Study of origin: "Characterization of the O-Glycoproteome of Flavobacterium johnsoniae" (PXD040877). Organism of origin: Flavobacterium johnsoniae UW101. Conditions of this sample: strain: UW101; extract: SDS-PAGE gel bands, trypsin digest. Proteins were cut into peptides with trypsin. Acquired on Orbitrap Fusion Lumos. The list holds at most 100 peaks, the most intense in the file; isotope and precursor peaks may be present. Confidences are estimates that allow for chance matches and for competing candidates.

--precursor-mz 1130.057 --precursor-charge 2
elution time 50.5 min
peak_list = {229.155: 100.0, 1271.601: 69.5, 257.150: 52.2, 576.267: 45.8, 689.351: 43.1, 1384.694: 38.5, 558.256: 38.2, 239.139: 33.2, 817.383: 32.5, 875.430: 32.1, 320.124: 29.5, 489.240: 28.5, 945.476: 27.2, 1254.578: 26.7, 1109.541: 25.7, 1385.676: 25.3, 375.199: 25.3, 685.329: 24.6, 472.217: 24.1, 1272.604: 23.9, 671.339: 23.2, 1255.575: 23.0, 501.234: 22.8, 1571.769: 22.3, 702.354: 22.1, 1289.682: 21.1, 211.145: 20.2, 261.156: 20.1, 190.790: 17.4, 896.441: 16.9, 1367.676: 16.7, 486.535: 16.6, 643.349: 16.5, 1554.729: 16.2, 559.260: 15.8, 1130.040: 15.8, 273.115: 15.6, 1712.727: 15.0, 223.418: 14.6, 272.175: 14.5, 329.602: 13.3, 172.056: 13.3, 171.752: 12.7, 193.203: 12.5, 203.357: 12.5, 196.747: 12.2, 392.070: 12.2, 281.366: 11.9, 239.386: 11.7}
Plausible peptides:
#1 [Acetyl]-TLFDGLWLYYKDNVNNNK (fairly confident)
Chemical formula: C105H151N25O31
Theoretical neutral mass: 2258.1008 Da
Bonds covered: 11 of 17
Protein: cellulase (Fjoh_1022, A5FL64)
Precursor neutral mass: 2258.099 Da
Stretches of unproven order: T1-L2, F3-G5, N13-V14, N17-K18
Peak assignments: a2 (229.155), b2-H2O (239.139), b2 (257.150), y2 (261.156), internal FDG (320.124), y3 (375.199), y4-NH3 (472.217), y4 (489.240), b4-H2O (501.234), b5-H2O (558.256), b5-H2O iso1 (559.260), b5 (576.267), b6-H2O (671.339), y6-NH3 (685.329), b6 (689.351), y6 (702.354), y7 (817.383), b7 (875.430), y8 (945.476), y10-NH3 (1254.578), y10-NH3 iso1 (1255.575), y10 (1271.601), y10 iso1 (1272.604), y11 (1384.694)